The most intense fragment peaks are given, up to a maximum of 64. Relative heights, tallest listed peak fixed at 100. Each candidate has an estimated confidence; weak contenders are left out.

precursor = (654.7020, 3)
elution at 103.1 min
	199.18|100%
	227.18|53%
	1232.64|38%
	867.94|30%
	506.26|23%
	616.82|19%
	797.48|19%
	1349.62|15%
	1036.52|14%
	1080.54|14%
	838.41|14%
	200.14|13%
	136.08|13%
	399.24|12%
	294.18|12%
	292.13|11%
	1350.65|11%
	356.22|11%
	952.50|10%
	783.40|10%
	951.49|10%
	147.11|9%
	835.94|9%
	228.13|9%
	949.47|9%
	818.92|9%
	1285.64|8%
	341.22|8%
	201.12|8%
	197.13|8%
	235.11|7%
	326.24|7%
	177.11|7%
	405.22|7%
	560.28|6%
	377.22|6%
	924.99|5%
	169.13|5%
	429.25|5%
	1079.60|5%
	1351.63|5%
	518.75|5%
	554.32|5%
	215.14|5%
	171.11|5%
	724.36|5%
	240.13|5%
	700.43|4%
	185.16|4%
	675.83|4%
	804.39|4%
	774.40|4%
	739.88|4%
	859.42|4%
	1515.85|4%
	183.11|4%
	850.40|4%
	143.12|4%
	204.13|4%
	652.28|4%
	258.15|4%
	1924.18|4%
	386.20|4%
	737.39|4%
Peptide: ILVAYGLPVSPDEKWFK
Assignment confidence: 90%
Other possibilities: -
Mods: none
Chemical formula: C96H144N20O24
Theoretical neutral mass: 1961.0662 Da
Mass error: +9.1 ppm
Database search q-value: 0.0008
From protein: Pentafunctional AROM polypeptide (ARO1, P08566)
Location: 327-343
Organism: Saccharomyces cerevisiae
Residues the ladder does not order: Y5-L7, P8-V9, P11-D12, E13-W15
Peak assignments:
imm(Y)	136.08
internal VA-CO	143.12
y1	147.11
internal PV-CO	169.13
internal VA	171.11
internal PV	197.13
a2	199.18
b2	227.18
internal AY	235.11
internal EK-H2O	240.13
internal EK	258.15
internal AYG	292.13
y2	294.18
b3	326.24
internal AYGL	405.22
y8(2+)	518.75
y10(2+)	616.82
y5	737.39
y13-H2O(2+)	774.40
y13(2+)	783.40
y14(2+)	818.92
y16(2+)	924.99
y7	949.47
y8	1036.52
y10	1232.64

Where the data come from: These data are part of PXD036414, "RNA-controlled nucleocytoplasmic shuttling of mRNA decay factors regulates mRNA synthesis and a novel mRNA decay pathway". Sampled organism(s): Saccharomyces cerevisiae. Proteins were proteolysed with trypsin. The mass spectrometer used was Q Exactive, with HCD as the fragmentation method.